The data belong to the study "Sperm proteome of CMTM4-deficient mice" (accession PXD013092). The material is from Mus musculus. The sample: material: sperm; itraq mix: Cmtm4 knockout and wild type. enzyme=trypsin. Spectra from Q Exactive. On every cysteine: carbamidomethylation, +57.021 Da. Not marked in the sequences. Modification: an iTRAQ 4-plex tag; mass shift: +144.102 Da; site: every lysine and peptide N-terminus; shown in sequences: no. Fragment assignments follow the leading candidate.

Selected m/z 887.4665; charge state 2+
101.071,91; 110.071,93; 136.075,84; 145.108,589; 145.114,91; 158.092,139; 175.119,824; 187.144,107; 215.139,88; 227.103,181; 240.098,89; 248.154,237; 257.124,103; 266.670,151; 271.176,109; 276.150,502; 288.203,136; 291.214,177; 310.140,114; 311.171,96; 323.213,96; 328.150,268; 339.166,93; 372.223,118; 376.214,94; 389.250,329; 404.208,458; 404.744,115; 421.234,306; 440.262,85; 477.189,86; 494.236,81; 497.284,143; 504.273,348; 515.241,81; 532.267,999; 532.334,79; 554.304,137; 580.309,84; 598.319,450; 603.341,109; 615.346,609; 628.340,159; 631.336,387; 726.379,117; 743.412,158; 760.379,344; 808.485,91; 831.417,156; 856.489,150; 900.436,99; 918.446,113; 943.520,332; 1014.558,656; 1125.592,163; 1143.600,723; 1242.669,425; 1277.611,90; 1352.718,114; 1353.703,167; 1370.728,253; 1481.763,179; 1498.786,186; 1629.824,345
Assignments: 175.119 y_1 +R, 288.203 y_2 +L, 389.250 y_3 +T, 615.346 y_5 +PE, 743.412 y_6 +Q, 856.489 y_7 +L, 943.520 y_8 +S, 1014.558 y_9 +A, 1143.600 y_10 +E, 1242.669 y_11 +V, 1370.728 y_12 +Q, 1498.786 y_13 +Q, 276.150 b_1 +M, 404.208 b_2 +Q, 532.267 b_3 +Q, 631.336 b_4 +V, 760.379 b_5 +E, 831.417 b_6 +A, 918.446 b_7 +S, 158.092 y_1-NH3, 271.176 y_2-NH3, 372.223 y_3-NH3, 598.319 y_5-NH3, 726.379 y_6-NH3, 1125.592 y_10-H2O, 1352.718 y_12-H2O, 1353.703 y_12-NH3, 1481.763 y_13-NH3, 515.241 b_3-NH3, 900.436 b_7-H2O, 248.154 a_1, 376.214 a_2, 504.273 a_3, 603.341 a_4, 187.144 TL-CO internal, 215.139 TL internal, 227.103 PE internal, 257.124 QQ internal, 310.140 PET-H2O internal, 328.150 PET internal, 101.071 Q immonium, 145.108 tag ion
Best match: MQQVEASLQPETLR - very high, 99%
Modifications: only the fixed ones
Theoretical neutral mass: 1772.9213 Da
Bonds covered: 12 of 13
Measured neutral mass: 1772.918 Da
Order not shown by the fragments: P10-E11